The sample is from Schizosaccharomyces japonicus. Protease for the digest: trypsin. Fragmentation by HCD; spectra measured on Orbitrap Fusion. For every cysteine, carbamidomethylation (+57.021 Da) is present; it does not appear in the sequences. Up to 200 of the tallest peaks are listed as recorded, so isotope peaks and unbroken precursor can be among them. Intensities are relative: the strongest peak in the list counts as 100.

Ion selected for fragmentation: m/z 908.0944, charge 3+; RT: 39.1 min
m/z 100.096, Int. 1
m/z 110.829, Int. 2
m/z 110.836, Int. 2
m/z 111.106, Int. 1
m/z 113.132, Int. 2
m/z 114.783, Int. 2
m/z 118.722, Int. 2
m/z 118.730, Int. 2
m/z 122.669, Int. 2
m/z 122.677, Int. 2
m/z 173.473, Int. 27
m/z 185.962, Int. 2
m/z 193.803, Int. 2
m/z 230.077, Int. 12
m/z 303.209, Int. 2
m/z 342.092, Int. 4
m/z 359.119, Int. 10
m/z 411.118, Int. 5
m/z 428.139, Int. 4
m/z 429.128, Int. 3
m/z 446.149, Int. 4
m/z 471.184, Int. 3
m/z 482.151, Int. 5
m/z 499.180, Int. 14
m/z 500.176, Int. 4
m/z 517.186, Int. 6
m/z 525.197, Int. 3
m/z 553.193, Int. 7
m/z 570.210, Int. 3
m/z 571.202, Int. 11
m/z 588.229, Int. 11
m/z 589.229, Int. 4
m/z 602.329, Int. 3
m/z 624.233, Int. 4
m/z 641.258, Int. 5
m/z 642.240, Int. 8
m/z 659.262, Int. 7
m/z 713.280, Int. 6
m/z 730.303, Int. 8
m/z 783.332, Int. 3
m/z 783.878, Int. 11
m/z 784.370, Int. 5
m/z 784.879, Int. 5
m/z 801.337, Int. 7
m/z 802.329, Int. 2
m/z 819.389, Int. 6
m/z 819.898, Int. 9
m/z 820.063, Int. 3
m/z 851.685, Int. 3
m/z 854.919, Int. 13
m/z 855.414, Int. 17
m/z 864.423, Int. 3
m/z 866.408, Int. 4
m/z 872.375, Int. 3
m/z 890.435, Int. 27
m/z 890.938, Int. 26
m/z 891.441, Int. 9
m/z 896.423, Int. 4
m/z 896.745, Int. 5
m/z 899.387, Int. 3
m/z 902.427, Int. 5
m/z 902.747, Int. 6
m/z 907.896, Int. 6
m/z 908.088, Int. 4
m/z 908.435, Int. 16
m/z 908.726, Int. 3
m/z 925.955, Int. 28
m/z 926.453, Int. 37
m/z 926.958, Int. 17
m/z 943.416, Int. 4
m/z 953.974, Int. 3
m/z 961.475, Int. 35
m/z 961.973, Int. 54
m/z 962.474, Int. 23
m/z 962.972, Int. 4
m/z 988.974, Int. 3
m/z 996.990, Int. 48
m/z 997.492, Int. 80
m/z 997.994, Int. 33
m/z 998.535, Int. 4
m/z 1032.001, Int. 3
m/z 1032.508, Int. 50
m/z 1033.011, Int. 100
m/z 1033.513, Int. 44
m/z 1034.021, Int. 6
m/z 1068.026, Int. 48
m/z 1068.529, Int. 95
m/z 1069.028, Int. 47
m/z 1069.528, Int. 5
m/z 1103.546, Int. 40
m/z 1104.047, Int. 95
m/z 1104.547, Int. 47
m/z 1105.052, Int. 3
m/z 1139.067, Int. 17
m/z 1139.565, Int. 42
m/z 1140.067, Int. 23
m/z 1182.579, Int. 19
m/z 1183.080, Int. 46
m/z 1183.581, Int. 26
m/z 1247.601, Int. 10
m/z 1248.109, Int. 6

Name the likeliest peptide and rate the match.
DNESAAAAAAAAAAGFRPNEQQHPSNR
Probability correct: 99%

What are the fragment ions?
783.88 → y13²⁺
819.39 → y14²⁺
854.92 → y15²⁺
890.44 → y16²⁺
925.96 → y17²⁺
961.48 → y18²⁺
996.99 → y19²⁺
1032.51 → y20²⁺
1068.03 → y21²⁺
1103.55 → y22²⁺
1139.07 → y23²⁺
1182.58 → y24²⁺
230.08 → b2
359.12 → b3
446.15 → b4
517.19 → b5
588.23 → b6
659.26 → b7
730.30 → b8
801.34 → b9
872.38 → b10
943.42 → b11
342.09 → b3-NH3
428.14 → b4-H2O
429.13 → b4-NH3
499.18 → b5-H2O
570.21 → b6-H2O
571.20 → b6-NH3
641.26 → b7-H2O
642.24 → b7-NH3
713.28 → b8-NH3
783.33 → b9-H2O
902.43 → precursor-NH3³⁺
908.09 → precursor³⁺
589.23 → b6 isotope
819.90 → y14²⁺ isotope
855.41 → y15²⁺ isotope
890.94 → y16²⁺ isotope
891.44 → y16²⁺ 2nd isotope
926.45 → y17²⁺ isotope
926.96 → y17²⁺ 2nd isotope
961.97 → y18²⁺ isotope
962.47 → y18²⁺ 2nd isotope
962.97 → y18²⁺ 3rd isotope
997.49 → y19²⁺ isotope
997.99 → y19²⁺ 2nd isotope
1033.01 → y20²⁺ isotope
1033.51 → y20²⁺ 2nd isotope
1034.02 → y20²⁺ 3rd isotope
1068.53 → y21²⁺ isotope
1069.03 → y21²⁺ 2nd isotope
1069.53 → y21²⁺ 3rd isotope
1104.05 → y22²⁺ isotope
1104.55 → y22²⁺ 2nd isotope
1105.05 → y22²⁺ 3rd isotope
1139.57 → y23²⁺ isotope
1140.07 → y23²⁺ 2nd isotope
1183.08 → y24²⁺ isotope
1183.58 → y24²⁺ 2nd isotope

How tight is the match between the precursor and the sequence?
The computed m/z is 908.0941; the error is therefore +0.4 ppm.